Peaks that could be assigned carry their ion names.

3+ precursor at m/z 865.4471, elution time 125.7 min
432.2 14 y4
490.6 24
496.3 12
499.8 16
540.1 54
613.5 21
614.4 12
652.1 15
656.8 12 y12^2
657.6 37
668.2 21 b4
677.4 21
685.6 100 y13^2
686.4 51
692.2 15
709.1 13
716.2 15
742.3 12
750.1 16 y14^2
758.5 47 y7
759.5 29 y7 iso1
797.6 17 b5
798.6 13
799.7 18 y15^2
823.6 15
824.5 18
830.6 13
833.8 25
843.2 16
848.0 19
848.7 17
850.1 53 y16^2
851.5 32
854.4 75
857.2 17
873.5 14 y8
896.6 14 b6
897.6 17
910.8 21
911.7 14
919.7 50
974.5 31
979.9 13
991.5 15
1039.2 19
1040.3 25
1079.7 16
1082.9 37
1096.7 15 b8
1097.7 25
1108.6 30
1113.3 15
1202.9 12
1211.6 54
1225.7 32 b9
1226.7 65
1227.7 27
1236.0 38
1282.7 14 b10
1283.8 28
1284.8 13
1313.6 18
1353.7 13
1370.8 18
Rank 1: [TMT6plex]-VPEIEVTVEGPNNNN[Deamidated]PQTSAVR - low or [TMT6plex]-VPEIEVTVEGPNNN[Deamidated]NPQTSAVR - very low or [TMT6plex]-VPEIEVTVEGPNNNNPQ[Deamidated]TSAVR - very low or [TMT6plex]-VPEIEVTVEGPNN[Deamidated]NNPQTSAVR - very low
Too few site-determining ions to place the modification firmly.
Precursor neutral mass: 2593.319 Da

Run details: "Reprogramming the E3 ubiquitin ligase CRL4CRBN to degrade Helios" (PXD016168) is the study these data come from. Sample species: Homo sapiens. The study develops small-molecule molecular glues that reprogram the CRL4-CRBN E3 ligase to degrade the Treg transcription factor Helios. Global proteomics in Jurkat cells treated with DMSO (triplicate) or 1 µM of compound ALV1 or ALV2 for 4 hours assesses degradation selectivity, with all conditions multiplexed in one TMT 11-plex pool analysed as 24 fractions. Sample conditions: run type: fraction series; strain: Jurkat; material: cells; health: T-cell acute lymphoblastic leukemia cell line; time: 4 hours; tmt channels: vehicle (DMSO) x3, ALV1 1 µM, ALV2 1 µM; fraction: 13. Digestion was done with trypsin. Peptides were fragmented with CID and the spectra were recorded on Orbitrap Fusion Lumos. MS2 resolution: low (0.5 m/z tolerance).